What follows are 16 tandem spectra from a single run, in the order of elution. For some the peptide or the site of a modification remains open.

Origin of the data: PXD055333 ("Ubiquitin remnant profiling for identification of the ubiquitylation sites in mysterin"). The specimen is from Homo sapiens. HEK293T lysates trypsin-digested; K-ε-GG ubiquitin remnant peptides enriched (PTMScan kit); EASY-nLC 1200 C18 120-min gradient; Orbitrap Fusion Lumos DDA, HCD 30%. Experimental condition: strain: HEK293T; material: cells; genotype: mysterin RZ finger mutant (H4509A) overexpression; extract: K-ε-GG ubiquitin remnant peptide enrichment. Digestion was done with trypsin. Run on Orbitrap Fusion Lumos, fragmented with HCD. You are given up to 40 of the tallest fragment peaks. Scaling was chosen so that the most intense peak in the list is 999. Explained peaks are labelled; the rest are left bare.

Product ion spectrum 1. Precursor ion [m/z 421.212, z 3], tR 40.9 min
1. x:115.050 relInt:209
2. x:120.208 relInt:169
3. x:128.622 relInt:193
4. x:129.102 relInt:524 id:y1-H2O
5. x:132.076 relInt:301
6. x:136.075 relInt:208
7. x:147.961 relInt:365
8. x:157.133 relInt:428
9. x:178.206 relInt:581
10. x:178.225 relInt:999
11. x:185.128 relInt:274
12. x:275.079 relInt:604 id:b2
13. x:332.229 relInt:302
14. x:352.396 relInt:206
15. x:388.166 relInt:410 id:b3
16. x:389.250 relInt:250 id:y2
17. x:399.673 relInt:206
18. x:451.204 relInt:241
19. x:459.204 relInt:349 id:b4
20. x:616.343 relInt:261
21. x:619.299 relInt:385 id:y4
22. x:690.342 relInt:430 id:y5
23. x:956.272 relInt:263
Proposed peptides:
1. NC[Carbamidomethyl]LALADDK[GG]K (very strong, 98%)

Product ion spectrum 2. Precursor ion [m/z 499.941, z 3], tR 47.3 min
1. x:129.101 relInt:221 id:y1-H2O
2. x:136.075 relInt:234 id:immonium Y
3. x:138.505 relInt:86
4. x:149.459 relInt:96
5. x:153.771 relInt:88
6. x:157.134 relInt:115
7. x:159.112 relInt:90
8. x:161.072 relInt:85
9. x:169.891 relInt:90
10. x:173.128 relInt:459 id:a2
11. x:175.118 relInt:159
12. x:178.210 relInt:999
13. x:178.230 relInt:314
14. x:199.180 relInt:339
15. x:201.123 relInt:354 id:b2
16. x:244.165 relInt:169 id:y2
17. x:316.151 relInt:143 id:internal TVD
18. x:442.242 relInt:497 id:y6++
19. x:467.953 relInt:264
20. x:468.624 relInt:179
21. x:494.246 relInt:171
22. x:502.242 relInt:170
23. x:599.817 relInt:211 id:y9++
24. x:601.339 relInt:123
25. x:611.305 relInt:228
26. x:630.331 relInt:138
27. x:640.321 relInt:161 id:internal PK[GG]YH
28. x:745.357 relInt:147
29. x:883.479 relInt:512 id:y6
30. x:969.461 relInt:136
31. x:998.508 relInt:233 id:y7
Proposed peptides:
1. LSVTVDPK[GG]YHPK (strong, 90%)

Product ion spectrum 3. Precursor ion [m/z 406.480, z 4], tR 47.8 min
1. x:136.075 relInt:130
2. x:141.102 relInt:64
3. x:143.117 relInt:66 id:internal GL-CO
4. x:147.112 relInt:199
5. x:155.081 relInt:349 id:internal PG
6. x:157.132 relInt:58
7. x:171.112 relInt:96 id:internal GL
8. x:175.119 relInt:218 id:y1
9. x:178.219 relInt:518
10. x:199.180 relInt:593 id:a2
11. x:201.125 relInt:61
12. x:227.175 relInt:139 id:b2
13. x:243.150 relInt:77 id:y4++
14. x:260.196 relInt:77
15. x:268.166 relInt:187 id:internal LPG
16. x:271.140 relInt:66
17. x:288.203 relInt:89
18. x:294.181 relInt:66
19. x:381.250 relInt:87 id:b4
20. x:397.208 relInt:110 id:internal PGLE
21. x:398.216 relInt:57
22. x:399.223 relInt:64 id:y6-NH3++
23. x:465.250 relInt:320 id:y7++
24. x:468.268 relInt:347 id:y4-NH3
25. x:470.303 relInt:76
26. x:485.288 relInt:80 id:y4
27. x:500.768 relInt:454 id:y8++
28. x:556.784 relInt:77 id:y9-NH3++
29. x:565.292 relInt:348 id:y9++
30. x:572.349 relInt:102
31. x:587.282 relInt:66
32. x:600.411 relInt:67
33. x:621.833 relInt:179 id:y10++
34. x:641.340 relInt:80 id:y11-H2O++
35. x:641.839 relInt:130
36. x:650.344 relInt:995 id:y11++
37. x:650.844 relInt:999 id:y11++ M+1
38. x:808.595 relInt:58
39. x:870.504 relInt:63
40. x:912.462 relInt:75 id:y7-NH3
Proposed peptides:
1. LLPGLEADSK[GG]PGRR (very strong, 99%)

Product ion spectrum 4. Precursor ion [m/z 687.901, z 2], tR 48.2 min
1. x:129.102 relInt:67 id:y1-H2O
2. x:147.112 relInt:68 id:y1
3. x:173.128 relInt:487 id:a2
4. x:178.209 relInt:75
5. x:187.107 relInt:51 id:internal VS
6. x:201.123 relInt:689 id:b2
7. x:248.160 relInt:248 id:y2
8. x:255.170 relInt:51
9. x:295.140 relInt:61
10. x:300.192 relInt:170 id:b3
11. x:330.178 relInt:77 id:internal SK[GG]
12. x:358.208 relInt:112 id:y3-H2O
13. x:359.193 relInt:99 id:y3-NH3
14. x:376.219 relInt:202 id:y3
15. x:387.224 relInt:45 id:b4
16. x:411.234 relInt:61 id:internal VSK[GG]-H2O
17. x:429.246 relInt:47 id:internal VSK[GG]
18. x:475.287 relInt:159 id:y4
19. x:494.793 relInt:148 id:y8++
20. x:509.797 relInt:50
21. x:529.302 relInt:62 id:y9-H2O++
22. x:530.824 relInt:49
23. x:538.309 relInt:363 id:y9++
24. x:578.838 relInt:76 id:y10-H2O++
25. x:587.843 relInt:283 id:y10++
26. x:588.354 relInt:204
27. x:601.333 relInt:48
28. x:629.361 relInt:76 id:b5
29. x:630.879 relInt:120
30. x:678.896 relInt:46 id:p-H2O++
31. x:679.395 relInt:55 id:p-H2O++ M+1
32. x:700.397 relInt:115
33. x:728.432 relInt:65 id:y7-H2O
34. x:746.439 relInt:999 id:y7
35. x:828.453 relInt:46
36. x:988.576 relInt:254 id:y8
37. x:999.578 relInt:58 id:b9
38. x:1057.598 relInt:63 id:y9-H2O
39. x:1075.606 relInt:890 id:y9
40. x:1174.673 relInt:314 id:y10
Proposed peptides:
1. SLVSK[GG]GTLVQTK (very strong, 99%)

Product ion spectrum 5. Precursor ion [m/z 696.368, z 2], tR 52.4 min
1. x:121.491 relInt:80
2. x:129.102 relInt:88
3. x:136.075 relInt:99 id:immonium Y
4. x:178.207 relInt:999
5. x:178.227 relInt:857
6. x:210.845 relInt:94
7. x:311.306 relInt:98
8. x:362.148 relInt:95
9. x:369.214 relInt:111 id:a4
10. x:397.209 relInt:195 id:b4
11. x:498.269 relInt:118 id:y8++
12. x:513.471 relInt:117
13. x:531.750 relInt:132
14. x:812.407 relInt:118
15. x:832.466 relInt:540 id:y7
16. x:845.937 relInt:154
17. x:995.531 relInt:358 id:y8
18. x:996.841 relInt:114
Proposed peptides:
1. [Gln->pyro-Glu]-QSVVYGGK[GG]STIR (weak, 60%)

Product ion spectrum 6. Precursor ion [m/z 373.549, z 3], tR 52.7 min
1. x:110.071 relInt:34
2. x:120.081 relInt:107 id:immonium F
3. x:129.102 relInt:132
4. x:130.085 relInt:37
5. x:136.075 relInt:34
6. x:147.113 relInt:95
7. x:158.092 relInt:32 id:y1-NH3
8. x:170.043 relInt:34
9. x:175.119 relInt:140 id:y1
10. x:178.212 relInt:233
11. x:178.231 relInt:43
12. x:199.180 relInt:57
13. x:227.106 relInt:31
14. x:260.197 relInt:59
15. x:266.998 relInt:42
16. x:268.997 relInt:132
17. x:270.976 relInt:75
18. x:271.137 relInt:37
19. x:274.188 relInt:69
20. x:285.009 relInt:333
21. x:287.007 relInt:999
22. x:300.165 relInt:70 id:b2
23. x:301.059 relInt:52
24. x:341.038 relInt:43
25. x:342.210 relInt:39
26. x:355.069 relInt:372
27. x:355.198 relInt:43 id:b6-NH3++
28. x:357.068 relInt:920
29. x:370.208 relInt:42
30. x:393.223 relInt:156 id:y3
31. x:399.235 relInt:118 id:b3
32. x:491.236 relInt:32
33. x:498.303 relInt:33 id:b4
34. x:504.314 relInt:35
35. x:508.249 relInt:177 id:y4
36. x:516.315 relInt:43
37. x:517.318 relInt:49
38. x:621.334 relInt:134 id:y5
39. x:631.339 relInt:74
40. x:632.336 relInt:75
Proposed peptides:
1. GK[GG]VVIDAFR (very strong, 99%)

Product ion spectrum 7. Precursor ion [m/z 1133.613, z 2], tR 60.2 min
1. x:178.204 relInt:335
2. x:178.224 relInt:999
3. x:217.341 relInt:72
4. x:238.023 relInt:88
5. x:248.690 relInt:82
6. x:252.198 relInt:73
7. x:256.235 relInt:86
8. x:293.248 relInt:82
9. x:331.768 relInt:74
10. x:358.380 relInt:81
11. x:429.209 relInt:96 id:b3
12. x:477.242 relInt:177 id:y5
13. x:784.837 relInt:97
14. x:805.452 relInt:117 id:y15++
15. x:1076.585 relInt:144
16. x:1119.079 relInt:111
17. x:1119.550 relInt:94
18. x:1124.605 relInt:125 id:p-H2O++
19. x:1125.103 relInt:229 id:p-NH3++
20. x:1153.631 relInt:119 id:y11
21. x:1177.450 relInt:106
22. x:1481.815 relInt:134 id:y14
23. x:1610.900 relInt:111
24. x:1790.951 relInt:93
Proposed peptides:
1. DAK[GG]LDKSQIHDIVLVGGSTR (strong, 90%)

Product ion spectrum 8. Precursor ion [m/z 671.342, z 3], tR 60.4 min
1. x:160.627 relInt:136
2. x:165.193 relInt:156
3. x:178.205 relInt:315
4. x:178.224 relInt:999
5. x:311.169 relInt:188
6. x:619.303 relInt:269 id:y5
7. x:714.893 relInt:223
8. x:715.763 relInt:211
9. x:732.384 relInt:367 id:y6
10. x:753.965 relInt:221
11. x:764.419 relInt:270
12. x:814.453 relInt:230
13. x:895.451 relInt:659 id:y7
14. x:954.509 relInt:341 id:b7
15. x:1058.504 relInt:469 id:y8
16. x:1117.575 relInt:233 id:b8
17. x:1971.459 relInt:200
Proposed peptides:
1. K[GG]YGKSLYYYIQQDTK (weak, 55%)
2. KYGK[GG]SLYYYIQQDTK (very weak, 30%)
Positional isomers that this scan does not fully resolve.

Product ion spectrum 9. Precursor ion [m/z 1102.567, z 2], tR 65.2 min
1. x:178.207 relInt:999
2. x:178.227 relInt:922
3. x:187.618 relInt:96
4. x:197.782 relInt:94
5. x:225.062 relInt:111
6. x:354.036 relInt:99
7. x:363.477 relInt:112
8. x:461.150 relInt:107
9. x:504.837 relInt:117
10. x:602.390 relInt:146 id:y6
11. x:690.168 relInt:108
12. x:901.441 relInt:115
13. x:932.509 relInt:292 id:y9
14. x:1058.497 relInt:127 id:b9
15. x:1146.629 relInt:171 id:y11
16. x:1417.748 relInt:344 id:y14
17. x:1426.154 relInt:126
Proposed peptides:
1. MIQDGK[GG]GDVTITNDGATILK (weak, 60%)

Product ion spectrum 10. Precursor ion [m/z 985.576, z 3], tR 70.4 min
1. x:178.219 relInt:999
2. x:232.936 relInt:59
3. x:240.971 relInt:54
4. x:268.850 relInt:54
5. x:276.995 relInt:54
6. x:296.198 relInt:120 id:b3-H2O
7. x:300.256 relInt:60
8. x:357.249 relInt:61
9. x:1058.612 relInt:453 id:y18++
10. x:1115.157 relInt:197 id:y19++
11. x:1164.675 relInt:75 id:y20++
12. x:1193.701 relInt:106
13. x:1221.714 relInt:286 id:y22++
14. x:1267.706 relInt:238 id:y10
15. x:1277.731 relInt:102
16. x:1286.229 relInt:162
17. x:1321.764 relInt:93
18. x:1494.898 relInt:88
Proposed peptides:
1. VTIAQGGVLPNIQAVLLPKKTESHK[GG]AK (very weak, 20%)
2. VTIAQGGVLPNIQAVLLPKK[GG]TESHKAK (very weak, 20%)
3. VTIAQGGVLPNIQAVLLPK[GG]KTESHKAK (very weak, 15%)
Positional isomers that this scan does not fully resolve.

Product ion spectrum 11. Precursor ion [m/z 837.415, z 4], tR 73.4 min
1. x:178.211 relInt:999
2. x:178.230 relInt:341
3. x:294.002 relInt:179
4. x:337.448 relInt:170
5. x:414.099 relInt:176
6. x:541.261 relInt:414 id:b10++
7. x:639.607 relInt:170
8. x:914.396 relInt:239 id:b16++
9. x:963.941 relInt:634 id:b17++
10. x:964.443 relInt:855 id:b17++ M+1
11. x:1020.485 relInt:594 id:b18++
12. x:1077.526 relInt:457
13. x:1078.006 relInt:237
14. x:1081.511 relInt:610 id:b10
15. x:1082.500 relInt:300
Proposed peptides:
1. NGPDTERLPTSHTC[Carbamidomethyl]FNVLLLPEYSSK[GG]EK (weak, 55%)
2. NGPDTERLPTSHTC[Carbamidomethyl]FNVLLLPEYSSKEK[GG] (very weak, 5%)
Positional isomers that this scan does not fully resolve.

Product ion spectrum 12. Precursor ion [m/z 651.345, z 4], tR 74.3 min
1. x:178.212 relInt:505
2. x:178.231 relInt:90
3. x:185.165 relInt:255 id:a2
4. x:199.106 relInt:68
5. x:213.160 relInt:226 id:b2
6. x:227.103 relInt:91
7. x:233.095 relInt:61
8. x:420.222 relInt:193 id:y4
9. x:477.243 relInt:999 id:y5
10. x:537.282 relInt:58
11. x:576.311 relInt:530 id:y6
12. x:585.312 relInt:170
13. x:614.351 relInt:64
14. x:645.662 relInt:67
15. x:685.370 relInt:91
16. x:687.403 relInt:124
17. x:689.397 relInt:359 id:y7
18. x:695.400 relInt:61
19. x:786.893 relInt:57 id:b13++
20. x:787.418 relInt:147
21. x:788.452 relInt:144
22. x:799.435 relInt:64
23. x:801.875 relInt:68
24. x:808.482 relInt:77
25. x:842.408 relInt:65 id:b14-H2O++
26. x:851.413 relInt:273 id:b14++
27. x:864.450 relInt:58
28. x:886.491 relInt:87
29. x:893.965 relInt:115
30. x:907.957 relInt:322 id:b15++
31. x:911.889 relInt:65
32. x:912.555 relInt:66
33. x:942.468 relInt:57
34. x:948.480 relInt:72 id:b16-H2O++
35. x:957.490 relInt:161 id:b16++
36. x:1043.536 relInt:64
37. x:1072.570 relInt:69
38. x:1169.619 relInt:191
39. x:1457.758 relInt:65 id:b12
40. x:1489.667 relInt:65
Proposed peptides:
1. VLEDSDLKK[GG]SDIDEIVLVGGSTR (weak, 45%)
2. VLEDSDLK[GG]KSDIDEIVLVGGSTR (weak, 45%)
Positional isomers that this scan does not fully resolve.

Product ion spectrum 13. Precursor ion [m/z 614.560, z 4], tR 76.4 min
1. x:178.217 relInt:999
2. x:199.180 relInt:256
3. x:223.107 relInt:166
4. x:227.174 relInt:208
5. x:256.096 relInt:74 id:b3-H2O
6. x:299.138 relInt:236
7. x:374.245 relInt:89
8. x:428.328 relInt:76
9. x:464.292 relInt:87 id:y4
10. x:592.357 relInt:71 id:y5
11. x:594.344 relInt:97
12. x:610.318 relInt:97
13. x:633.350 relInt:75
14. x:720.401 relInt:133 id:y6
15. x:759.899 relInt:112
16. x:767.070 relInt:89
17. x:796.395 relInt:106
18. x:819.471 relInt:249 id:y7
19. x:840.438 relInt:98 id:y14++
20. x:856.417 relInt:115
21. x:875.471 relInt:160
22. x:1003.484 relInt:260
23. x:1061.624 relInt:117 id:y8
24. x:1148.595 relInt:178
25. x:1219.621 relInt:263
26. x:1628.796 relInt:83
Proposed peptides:
1. ASDAFHFFQSGQAK[GG]VQQGFLK (strong, 90%)

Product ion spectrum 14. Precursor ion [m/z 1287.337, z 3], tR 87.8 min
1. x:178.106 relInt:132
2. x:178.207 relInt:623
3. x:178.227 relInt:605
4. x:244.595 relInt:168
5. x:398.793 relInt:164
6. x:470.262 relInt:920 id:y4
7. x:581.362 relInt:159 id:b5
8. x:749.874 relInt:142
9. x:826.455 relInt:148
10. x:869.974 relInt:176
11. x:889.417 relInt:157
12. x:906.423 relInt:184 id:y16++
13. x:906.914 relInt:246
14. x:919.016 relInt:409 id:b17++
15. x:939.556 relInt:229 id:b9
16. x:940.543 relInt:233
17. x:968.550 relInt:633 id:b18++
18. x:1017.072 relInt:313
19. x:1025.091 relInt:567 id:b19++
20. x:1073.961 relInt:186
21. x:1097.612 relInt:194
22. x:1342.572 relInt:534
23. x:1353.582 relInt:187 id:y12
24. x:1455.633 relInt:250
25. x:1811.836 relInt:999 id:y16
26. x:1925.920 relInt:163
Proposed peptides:
1. KPLLESGTLGTK[GG]GNVQVVIPFLTESYSSSQDPPEK (strong, 90%)

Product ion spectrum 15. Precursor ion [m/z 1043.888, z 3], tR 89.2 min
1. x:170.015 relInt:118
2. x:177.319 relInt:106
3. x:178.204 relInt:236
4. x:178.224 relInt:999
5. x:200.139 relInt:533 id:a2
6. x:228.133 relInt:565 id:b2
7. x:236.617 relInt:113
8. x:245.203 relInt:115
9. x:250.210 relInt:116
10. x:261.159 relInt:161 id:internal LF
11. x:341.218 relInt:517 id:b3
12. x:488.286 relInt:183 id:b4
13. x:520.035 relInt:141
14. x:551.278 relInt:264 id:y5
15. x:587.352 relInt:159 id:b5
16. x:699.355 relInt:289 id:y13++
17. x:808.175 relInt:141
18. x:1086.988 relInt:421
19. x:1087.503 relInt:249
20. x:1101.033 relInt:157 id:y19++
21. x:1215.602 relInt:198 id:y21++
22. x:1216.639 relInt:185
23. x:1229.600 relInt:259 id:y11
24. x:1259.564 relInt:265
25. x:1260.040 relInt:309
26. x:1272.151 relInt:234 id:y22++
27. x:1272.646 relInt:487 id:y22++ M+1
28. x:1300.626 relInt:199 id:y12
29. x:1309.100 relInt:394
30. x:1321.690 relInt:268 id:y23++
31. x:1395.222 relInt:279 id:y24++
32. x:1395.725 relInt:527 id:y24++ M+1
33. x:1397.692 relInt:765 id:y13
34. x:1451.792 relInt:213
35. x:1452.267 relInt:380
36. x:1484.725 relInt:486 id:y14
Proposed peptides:
1. NILFVITKPDVYK[GG]SPASDTYIVFGEAK (moderate, 80%)
2. NILFVITK[GG]PDVYKSPASDTYIVFGEAK (very weak, 10%)
Positional isomers that this scan does not fully resolve.

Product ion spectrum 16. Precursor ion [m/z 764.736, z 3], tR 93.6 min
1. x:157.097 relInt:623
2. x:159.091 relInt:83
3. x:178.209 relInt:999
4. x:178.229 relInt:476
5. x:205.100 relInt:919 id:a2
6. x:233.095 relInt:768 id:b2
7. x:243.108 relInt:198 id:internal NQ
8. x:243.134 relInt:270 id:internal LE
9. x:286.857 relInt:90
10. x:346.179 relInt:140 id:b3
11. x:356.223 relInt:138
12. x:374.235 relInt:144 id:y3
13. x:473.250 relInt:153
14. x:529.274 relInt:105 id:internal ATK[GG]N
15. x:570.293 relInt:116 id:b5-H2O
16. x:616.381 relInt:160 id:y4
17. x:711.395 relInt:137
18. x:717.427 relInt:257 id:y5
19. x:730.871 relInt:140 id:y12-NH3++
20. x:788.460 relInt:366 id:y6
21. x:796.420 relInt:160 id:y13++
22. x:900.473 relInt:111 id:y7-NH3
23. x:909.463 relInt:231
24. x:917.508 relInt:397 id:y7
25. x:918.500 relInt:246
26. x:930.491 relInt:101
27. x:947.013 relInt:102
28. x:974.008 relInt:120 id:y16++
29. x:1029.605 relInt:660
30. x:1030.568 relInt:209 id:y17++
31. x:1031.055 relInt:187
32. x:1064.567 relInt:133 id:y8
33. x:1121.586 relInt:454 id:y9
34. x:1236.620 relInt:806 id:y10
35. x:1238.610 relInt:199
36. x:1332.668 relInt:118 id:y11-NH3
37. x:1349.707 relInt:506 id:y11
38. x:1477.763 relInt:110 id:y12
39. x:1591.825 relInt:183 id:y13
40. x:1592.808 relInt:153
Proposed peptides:
1. TMLELLNQLDGFEATK[GG]NIK (very strong, 98%)